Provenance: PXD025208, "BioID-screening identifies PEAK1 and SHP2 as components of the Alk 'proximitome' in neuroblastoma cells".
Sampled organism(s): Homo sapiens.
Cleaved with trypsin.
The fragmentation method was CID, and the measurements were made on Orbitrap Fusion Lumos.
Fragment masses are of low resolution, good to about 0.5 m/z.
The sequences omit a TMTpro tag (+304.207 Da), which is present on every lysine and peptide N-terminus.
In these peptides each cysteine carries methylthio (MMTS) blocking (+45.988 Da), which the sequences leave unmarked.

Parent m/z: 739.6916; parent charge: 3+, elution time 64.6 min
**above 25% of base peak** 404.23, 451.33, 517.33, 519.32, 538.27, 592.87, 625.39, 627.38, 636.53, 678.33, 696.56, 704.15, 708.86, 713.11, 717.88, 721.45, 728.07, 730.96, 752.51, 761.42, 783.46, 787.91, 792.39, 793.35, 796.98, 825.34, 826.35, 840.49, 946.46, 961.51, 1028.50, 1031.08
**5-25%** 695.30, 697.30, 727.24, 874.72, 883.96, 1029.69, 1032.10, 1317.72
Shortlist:
- CSHFPDFSYSASSK [99%]
Theoretical neutral mass: 2216.0528 Da | Precursor mass error: +0.1 ppm | Intensity explained: 60% | Stretches of unproven order: C1-H3, P5-D6
Annotation: 625.39 = y3; 696.56 = y4; 451.33 = y1; 825.34 = b4; 783.46 = y5; 752.51 = b10-H2O 2+; 592.87 = b7 2+; 761.42 = b10 2+; 538.27 = y2; 717.88 = b9 2+; 840.49 = b12 2+; 627.38 = b8-H2O 2+; 796.98 = b11 2+; 517.33 = y7 2+; 678.33 = b3; 946.46 = y6; 826.35 = b4 13C; 404.23 = b4-H2O 2+; 519.32 = b6 2+; 636.53 = b8 2+; 697.30 = y10 2+; 883.96 = b13 2+